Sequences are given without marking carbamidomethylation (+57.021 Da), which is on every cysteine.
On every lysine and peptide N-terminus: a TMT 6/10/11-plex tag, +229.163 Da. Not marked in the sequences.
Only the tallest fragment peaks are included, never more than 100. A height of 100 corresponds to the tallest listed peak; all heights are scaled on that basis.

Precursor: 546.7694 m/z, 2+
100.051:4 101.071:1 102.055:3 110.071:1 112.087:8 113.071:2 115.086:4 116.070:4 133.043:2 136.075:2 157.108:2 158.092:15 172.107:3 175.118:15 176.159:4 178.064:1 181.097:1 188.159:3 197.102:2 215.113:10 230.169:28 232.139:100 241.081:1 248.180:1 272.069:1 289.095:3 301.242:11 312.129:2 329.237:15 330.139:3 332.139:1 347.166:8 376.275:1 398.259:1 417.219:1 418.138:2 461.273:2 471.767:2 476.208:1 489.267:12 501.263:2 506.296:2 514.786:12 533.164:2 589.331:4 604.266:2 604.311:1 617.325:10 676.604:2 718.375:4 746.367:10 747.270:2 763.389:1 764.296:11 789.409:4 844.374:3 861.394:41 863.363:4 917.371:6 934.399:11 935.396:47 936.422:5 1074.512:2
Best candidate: VCQEDGR
Estimated confidence: 99%
Alternatives: none found
Modifications: only the fixed ones
Error: +0.9 ppm
Explained intensity: 70%
Bonds covered: 6 of 6
Source protein: Sushi domain-containing protein (NEMVEDRAFT_v1g98279, A7RZ29)
Position in protein: 254-260
Organism: Nematostella vectensis
Neutral mass: 1091.524 Da
Labelled peaks:
m/z 101.071: imm Q
m/z 102.055: imm E
m/z 112.087: imm R-NH3
m/z 133.043: imm C(cam)
m/z 157.108: y1-H2O
m/z 158.092: y1-NH3
m/z 175.118: y1
m/z 215.113: y2-NH3
m/z 230.169: tag ion
m/z 232.139: y2
m/z 289.095: int. CQ
m/z 301.242: a1
m/z 329.237: b1
m/z 330.139: y3-NH3
m/z 347.166: y3
m/z 418.138: int. CQE
m/z 461.273: a2
m/z 476.208: y4
m/z 489.267: b2
m/z 533.164: int. CQED
m/z 589.331: a3
m/z 604.266: y5
m/z 617.325: b3
m/z 718.375: a4
m/z 746.367: b4
m/z 747.270: y6-NH3
m/z 764.296: y6
m/z 844.374: b5-NH3
m/z 861.394: b5

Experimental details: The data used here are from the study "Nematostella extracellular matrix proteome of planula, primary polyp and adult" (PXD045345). Sample: Nematostella vectensis. Conditions of this sample: material: decellularized mesoglea (extracellular matrix). The peptides come from proteins digested with trypsin. Acquisition was done on Q Exactive.